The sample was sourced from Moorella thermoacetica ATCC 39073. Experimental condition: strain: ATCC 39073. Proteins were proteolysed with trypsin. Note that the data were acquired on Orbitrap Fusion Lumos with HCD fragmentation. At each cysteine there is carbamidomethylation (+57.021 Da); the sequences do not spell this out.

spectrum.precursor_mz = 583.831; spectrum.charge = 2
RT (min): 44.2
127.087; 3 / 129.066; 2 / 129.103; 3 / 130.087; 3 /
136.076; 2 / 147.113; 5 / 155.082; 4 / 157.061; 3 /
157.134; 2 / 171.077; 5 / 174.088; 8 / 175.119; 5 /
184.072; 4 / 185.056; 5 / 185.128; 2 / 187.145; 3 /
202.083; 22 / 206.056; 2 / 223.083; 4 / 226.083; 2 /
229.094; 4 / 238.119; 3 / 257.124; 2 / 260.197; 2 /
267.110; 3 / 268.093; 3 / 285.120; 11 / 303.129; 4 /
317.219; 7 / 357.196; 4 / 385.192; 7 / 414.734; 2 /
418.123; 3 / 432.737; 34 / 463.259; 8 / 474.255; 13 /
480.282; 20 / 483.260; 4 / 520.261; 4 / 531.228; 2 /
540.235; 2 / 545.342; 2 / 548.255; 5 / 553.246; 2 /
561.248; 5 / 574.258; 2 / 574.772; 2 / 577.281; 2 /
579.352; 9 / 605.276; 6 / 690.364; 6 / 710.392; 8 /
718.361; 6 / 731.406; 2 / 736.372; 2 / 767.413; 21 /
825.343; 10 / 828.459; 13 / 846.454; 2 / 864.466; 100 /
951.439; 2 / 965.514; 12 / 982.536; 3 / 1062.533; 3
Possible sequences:
1) LAGPPADSGLIR | strong, 90%
Modified residues: none
Calculated monoisotopic mass: 1165.6455 Da
Share of listed intensity explained: 12%
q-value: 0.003
Peptide ends: one end was not made by the enzyme
Ions assigned:
127.087; 3 <?> / 129.066; 2 <?> / 129.103; 3 <?> / 130.087; 3 <?> /
136.076; 2 <?> / 147.113; 5 <?> / 155.082; 4 <?> / 157.061; 3 <?> /
157.134; 2 <a2> / 171.077; 5 <?> / 174.088; 8 <?> / 175.119; 5 <y1> /
184.072; 4 <?> / 185.056; 5 <?> / 185.128; 2 <b2> / 187.145; 3 <?> /
202.083; 22 <?> / 206.056; 2 <?> / 223.083; 4 <?> / 226.083; 2 <?> /
229.094; 4 <?> / 238.119; 3 <?> / 257.124; 2 <?> / 260.197; 2 <?> /
267.110; 3 <?> / 268.093; 3 <?> / 285.120; 11 <?> / 303.129; 4 <?> /
317.219; 7 <?> / 357.196; 4 <?> / 385.192; 7 <?> / 414.734; 2 <y8^2> /
418.123; 3 <?> / 432.737; 34 <?> / 463.259; 8 <y9^2> / 474.255; 13 <?> /
480.282; 20 <?> / 483.260; 4 <y10-NH3^2> / 520.261; 4 <?> / 531.228; 2 <?> /
540.235; 2 <?> / 545.342; 2 <y5> / 548.255; 5 <?> / 553.246; 2 <?> /
561.248; 5 <?> / 574.258; 2 <?> / 574.772; 2 <?> / 577.281; 2 <?> /
579.352; 9 <?> / 605.276; 6 <?> / 690.364; 6 <?> / 710.392; 8 <?> /
718.361; 6 <?> / 731.406; 2 <y7> / 736.372; 2 <?> / 767.413; 21 <?> /
825.343; 10 <?> / 828.459; 13 <y8> / 846.454; 2 <?> / 864.466; 100 <?> /
951.439; 2 <?> / 965.514; 12 <y10-NH3> / 982.536; 3 <y10> / 1062.533; 3 <?>